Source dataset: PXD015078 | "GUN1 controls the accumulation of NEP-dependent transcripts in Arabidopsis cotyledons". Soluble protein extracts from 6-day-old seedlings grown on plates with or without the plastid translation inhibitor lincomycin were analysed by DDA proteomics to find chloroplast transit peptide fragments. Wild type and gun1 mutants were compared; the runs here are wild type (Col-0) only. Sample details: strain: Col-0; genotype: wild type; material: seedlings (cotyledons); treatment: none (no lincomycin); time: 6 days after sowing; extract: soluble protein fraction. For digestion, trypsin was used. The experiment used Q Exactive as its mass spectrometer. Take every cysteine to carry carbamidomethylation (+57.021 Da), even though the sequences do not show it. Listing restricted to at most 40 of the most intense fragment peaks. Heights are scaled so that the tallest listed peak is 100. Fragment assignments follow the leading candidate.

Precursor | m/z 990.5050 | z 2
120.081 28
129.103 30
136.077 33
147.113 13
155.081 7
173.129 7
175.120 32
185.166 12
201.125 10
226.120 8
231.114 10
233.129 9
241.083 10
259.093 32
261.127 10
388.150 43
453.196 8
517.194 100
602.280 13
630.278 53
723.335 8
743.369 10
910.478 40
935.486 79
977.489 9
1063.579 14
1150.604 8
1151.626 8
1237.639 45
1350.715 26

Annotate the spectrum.
120.081 [Imm-F], 129.103 [y1-H2O], 136.077 [Imm-Y], 147.113 [y1], 173.129 [int(LS-CO)], 201.125 [int(LS)], 231.114 [a2], 241.083 [int(EE-H2O)], 259.093 [int(EE)], 388.150 [b3], 517.194 [b4], 602.280 [a5], 630.278 [b5], 743.369 [b6], 935.486 [y8], 1063.579 [y9], 1150.604 [y10], 1237.639 [y11], 1350.715 [y12]

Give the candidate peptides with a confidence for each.
[Gln->pyro-Glu]-QFEEILSSKPEVNSYVK (confident)

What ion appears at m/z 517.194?
The peak at m/z 517.194 is assigned to b4, which represents the first 4 residues (QFEE), charge 1+.

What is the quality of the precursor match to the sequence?
Calc. m/z 990.5017, error +3.4 ppm.

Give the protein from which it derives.
Dienelactone hydrolase domain-containing protein (At3g23600, A0A654FBX6), residues 183 to 199; the same sequence is also encoded elsewhere (other genes: 3).

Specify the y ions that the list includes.
y1, y8, y9, y10, y11 and y12.